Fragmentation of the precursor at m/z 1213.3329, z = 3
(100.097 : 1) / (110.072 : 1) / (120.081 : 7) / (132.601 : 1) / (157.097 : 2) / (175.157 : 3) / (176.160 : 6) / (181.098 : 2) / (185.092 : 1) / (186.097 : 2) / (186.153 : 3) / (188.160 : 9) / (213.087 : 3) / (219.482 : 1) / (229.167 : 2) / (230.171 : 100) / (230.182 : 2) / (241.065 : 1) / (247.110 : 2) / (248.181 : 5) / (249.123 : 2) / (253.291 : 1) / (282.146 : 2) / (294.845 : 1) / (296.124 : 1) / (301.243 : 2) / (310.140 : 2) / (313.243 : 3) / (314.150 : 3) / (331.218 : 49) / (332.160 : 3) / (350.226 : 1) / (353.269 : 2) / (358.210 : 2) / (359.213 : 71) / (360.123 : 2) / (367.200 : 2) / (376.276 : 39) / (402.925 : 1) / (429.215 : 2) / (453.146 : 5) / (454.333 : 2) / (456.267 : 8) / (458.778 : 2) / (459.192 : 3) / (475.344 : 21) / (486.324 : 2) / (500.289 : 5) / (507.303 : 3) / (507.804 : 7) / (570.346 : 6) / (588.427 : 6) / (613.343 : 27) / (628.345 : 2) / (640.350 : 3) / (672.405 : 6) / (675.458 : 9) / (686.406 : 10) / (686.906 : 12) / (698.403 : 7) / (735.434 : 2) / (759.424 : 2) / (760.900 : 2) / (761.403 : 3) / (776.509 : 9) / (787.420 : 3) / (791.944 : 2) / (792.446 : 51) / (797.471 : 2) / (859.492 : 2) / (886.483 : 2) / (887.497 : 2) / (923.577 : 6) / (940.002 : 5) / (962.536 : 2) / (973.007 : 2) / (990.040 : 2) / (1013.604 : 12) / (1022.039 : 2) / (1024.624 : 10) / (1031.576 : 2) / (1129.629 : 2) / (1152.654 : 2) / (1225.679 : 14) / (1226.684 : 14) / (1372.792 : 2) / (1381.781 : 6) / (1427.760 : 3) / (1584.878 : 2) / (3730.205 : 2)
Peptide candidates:
#1 (tmt)-EPPSFVQK(tmt)PDPM(ox)DVLTGSNVTFTSIVK(tmt) at M+1 - 0.45
#2 (tmt)-EPPSFVQ(deam)K(tmt)PDPM(ox)DVLTGSNVTFTSIVK(tmt) - 0.35
#3 something unlisted - 0.20
The 1 Da shift has two readings: isotope or deamidation.
Protein match: Titin (Ttn, A2ASS6); Protein positions: 8661-8687; Organism: Mus musculus
Peak assignments, assuming the first:
  120.081 imm F
  157.097 internal-PS-CO
  185.092 internal-PS
  213.087 internal-PD
  230.171 whole tag
  249.123 internal-TF
  282.146 internal-PPS
  310.140 internal-PDP
  314.150 internal-PSF-H2O
  331.218 a1
  332.160 internal-PSF
  359.213 b1
  360.123 internal-DPM(ox)
  376.276 y1
  429.215 internal-PPSF
  456.267 b2
  459.192 internal-PM(ox)DV
  475.344 y2
  486.324 internal-QK(tmt)
  570.346 internal-K(tmt)PD
  588.427 y3
  640.350 b4
  675.458 y4
  686.406 b8^2+
  686.906 b8^2+ iso1
  698.403 internal-QK(tmt)PD
  759.424 a5
  776.509 y5
  787.420 b5
  792.446 b10^2+
  886.483 b6
  923.577 y6
  1024.624 y7
  1381.781 y11

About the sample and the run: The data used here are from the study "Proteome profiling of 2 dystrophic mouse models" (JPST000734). Organism: Mus musculus. Sample conditions: strain: C57BL/6 background; material: tibialis anterior muscle; health: mixed: healthy and Duchenne muscular dystrophy models; time: 16 weeks of age; multiplexed genotypes: wild type, mdx, mdx52 (3 mice each); fraction: IEF fraction 60. Protease for the digest: trypsin. Precursors were fragmented using HCD; instrument: Q Exactive.